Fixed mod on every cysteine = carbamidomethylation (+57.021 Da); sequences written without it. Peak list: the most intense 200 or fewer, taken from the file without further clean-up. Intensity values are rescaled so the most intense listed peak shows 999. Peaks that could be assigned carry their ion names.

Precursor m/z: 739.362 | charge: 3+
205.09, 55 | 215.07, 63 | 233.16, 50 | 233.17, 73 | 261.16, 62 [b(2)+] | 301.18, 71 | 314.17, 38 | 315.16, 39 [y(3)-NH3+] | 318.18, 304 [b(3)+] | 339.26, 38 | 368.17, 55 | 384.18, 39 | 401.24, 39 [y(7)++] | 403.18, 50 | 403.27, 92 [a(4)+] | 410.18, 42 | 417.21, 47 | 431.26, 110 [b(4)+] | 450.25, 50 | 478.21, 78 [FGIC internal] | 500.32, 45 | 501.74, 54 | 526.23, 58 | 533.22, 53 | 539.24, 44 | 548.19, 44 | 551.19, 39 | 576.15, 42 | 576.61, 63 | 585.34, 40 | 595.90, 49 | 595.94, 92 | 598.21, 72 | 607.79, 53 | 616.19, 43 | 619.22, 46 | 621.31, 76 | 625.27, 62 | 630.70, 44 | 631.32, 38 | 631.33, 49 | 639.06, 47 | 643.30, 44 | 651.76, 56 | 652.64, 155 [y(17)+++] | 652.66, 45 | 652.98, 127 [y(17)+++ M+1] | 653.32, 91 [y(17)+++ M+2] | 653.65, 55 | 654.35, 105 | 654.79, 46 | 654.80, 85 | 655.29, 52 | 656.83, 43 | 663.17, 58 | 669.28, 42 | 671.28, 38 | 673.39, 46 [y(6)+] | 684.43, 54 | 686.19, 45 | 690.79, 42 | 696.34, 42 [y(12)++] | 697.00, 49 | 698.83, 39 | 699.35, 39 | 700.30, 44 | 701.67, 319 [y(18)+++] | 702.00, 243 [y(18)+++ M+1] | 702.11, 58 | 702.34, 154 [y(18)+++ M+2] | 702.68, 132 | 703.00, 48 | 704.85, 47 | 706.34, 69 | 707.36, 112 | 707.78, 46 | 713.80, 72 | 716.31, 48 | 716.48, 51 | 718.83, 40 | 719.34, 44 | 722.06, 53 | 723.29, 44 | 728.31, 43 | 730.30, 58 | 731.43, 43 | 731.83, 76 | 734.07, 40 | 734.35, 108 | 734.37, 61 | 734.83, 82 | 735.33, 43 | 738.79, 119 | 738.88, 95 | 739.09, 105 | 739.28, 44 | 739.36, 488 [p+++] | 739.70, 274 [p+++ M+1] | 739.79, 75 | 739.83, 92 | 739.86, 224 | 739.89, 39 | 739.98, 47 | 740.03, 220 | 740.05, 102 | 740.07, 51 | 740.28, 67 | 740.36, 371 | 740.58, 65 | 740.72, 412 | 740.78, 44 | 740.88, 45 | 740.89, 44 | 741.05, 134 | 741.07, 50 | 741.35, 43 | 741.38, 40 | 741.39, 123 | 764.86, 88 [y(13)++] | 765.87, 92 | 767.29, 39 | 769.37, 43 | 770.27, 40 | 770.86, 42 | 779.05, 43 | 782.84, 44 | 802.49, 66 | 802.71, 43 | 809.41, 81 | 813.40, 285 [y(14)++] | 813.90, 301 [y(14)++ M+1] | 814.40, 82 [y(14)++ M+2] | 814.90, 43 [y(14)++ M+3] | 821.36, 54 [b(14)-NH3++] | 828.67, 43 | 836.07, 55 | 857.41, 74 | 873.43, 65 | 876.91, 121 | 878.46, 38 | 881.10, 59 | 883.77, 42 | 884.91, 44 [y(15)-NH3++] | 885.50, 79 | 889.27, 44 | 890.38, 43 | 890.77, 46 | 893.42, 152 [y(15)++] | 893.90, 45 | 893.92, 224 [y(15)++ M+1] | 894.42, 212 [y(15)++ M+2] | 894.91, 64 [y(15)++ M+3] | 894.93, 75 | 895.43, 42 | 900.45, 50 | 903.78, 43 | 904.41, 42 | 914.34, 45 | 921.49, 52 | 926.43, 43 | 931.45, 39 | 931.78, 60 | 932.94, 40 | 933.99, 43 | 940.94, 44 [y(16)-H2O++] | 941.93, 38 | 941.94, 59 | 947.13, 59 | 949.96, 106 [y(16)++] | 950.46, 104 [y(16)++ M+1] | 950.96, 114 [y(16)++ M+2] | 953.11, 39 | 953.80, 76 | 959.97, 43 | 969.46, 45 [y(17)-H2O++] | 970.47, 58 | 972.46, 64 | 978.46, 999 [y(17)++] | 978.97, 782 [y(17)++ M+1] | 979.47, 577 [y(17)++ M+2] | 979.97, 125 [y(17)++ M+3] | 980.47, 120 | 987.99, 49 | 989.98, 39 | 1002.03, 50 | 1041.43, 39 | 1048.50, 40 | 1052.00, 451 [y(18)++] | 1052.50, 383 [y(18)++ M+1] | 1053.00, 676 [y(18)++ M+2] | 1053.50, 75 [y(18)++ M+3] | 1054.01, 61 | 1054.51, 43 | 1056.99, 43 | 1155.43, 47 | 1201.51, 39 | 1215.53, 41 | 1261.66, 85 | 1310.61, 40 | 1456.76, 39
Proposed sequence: IFGICPHMTEDNKDLIQGK (confidence 90%)
PTMs: only the fixed ones; Molecular formula: C96H154N26O30S2; Monoisotopic mass: 2215.0766 Da; Intensity explained: 47%; Protein match: Protein disulfide-isomerase A3 (PDIA3, P30101); Residues: 240-258; Observed mass: 2215.064 Da; Order not shown by the fragments: M8-N12, D14-K19

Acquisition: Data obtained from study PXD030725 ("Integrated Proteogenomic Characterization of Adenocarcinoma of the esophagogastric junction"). The sample under study is from Homo sapiens. The sample: material: esophagogastric junction tissue. Enzymatic digestion was performed using trypsin. Data were collected on autoflex.